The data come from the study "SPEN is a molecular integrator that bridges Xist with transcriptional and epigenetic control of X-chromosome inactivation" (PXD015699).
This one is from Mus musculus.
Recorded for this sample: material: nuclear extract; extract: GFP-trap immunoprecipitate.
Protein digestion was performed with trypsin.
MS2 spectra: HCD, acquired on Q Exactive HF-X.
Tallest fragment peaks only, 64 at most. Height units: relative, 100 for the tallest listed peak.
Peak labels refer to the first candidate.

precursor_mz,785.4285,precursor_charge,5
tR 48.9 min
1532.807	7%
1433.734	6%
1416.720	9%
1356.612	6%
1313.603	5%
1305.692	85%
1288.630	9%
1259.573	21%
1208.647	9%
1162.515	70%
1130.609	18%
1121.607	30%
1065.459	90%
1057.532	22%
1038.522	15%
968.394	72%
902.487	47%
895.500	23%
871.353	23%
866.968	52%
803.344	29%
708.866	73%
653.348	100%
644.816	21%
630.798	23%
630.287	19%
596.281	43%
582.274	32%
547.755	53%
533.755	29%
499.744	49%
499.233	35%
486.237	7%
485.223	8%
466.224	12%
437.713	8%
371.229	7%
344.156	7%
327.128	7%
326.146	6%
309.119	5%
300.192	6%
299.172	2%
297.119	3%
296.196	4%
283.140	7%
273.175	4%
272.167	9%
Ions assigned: 1121.607 = y_11, 1208.647 = y_12 +S, 1305.692 = y_13 +P, 653.348 = y_13^2, 1433.734 = y_14 +Q, 1532.807 = y_15 +V, 866.968 = y_17^2 +SI, 902.487 = y_18^2 +A, 344.156 = b_3 +QSQ, 1416.720 = y_14-17, 708.866 = y_14-17^2, 326.146 = b_3-18, 327.128 = b_3-17, 1038.522 = b_9-17, 895.500 = b_16-17^2, 1130.609 = b_21-18^2, 296.196 = internal PVV, 299.172 = internal QGL, 300.192 = internal SIV, 371.229 = internal ASIV
Possible identities: {"QSQLQKENVVQKTPVVQNAASIVQPSPAHVGQQGLSK": "60%", "anything else": "40%"}